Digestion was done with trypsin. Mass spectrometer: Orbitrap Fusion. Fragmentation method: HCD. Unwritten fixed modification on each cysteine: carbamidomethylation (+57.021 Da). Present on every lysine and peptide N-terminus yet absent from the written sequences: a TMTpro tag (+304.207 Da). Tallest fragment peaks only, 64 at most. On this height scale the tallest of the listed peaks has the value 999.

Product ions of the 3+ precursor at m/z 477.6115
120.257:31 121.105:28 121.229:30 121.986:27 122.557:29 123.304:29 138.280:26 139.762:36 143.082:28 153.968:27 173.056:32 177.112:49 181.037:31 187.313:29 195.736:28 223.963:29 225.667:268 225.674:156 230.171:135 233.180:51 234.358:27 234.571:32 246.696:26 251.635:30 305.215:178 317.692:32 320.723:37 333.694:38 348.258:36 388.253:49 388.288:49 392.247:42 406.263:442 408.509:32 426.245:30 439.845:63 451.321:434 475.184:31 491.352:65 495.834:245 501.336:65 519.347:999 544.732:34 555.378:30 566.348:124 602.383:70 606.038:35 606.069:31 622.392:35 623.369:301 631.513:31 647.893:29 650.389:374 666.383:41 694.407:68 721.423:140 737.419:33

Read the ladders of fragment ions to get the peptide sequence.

The precursor at m/z 477.6115 with charge 3+ has a neutral mass of 1429.813 Da.

The y series goes from the C-terminus, and its starting value is water plus a proton (19.018):
y1 451.321: +432.303 = K(+304.21)
y2 566.348: +115.027 = D
y3 623.369: +57.021 = G
y4 694.407: +71.038 = A
Remainder from the last y ion to MH+: 736.41 = a gap of unknown composition

b ladder, starting at 1.007 for a proton, read from the N-terminus:
b1 406.263: +405.256 = T with the terminal +304.21
b2 519.347: +113.084 = L/I
b3 666.383: +147.036 = M(+15.99)
b4 737.419: +71.036 = A

The peptide matched here is TLM[Oxidation]AAGDK; its mass is calculated as 1429.810 Da. Note that the steps do not separate L from I.

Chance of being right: 99%
Marked peaks: 451.321: y1 +K, 566.348: y2 +D, 623.369: y3 +G, 694.407: y4 +A, 406.263: b1 +T, 519.347: b2 +L, 666.383: b3 +M[Oxidation], 737.419: b4 +A, 501.336: b2-H2O, 602.383: b3-CH4SO, 491.352: a2, 143.082: int(AA), 173.056: int(GD), 305.215: tag ion